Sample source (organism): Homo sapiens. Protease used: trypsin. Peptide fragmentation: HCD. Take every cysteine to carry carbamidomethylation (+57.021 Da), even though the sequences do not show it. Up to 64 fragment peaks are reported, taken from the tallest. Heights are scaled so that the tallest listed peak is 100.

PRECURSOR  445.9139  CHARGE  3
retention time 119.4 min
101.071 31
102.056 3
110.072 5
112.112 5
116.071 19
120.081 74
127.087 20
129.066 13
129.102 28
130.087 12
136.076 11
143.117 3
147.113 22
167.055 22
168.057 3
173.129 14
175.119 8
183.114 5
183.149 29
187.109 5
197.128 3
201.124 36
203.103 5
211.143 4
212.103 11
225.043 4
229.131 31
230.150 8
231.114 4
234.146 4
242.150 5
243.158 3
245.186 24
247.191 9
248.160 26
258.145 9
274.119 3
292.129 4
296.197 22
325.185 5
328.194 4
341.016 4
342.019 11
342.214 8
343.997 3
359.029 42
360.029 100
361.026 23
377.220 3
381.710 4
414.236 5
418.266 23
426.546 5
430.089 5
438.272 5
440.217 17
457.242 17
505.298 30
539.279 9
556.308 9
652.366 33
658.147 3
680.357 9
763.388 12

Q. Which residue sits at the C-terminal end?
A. It is lysine (K).

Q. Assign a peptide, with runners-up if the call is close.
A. [+43.0058]-GKLDVQFSGLTK
Chance of being right: 0.99

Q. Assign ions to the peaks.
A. 147.113 [y1]; 248.160 [y2]; 418.266 [y4]; 505.298 [y5]; 652.366 [y6]; 229.131 [b2]; 342.214 [b3]; 457.242 [b4]; 556.308 [b5]; 129.102 [y1-H2O]; 130.087 [y1-NH3]; 230.150 [y2-H2O]; 116.071 [y2-NH3 2+]; 201.124 [y4-NH3 2+]; 381.710 [y7-H2O 2+]; 212.103 [b2-NH3]; 325.185 [b3-NH3]; 440.217 [b4-NH3]; 539.279 [b5-NH3]; 258.145 [internal-SGL]; 274.119 [internal-FSG-H2O]; 292.129 [internal-FSG]; 101.071 [imm(Q)]; 120.081 [imm(F)]

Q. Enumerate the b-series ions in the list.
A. b2, b3, b4 and b5.

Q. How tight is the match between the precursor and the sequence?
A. m/z (calc) = 445.9137; error = +0.3 ppm.